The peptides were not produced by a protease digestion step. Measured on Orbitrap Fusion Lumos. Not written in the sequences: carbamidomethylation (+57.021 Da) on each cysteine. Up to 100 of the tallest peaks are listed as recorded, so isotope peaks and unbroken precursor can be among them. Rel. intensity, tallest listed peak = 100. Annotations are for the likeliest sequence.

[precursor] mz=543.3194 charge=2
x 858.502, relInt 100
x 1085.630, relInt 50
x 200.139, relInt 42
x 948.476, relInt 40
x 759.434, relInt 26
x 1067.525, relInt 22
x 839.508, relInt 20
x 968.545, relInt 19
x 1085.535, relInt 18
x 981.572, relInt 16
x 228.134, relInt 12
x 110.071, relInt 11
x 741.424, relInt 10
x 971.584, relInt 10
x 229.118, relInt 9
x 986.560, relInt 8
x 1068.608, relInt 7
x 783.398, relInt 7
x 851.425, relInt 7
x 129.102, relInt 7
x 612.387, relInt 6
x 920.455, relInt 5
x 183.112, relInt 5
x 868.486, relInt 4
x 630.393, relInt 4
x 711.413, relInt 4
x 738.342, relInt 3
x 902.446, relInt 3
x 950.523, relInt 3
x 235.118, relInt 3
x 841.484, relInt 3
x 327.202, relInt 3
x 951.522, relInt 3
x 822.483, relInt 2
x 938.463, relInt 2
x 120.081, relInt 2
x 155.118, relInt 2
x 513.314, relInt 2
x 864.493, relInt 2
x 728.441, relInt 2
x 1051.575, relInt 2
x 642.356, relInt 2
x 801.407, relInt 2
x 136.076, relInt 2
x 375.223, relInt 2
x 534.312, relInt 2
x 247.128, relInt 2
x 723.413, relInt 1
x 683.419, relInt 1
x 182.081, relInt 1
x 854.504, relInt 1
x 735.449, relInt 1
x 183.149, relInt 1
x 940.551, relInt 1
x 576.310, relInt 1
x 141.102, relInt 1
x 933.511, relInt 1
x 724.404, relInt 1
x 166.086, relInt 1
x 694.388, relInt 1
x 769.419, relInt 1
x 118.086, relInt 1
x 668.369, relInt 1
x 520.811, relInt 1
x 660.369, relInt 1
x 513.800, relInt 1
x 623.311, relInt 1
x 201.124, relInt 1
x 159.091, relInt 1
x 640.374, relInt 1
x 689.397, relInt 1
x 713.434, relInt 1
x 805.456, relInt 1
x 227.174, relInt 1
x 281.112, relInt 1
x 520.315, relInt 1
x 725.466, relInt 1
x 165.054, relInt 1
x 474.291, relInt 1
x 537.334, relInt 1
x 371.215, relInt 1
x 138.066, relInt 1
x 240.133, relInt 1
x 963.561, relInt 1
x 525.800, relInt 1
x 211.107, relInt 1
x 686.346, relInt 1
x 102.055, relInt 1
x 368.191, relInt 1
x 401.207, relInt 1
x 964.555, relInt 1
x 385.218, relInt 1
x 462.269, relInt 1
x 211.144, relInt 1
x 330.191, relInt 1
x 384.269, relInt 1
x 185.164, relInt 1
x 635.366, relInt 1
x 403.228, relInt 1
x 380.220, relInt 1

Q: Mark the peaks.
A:
* 102.06 = E immonium
* 118.09 = y1
* 200.14 = a2
* 211.11 = b2-NH3
* 228.13 = b2
* 229.12 = y2-H2O
* 247.13 = y2
* 327.20 = b3
* 371.22 = y6-H2O++
* 375.22 = y3
* 380.22 = y6++
* 384.27 = int(RVK)
* 385.22 = int(VER)
* 474.29 = y4
* 513.31 = int(ERVK)
* 534.31 = prec-H2O++
* 612.39 = y5-H2O
* 630.39 = y5
* 683.42 = a6
* 694.39 = b6-NH3
* 711.41 = b6
* 741.42 = y6-H2O
* 759.43 = y6
* 822.48 = b7-NH3
* 839.51 = b7
* 858.50 = y7
* 940.55 = a8
* 968.55 = b8
* 971.58 = y8
* 1085.63 = prec

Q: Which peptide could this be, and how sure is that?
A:
  NIVERVKEV, almost certain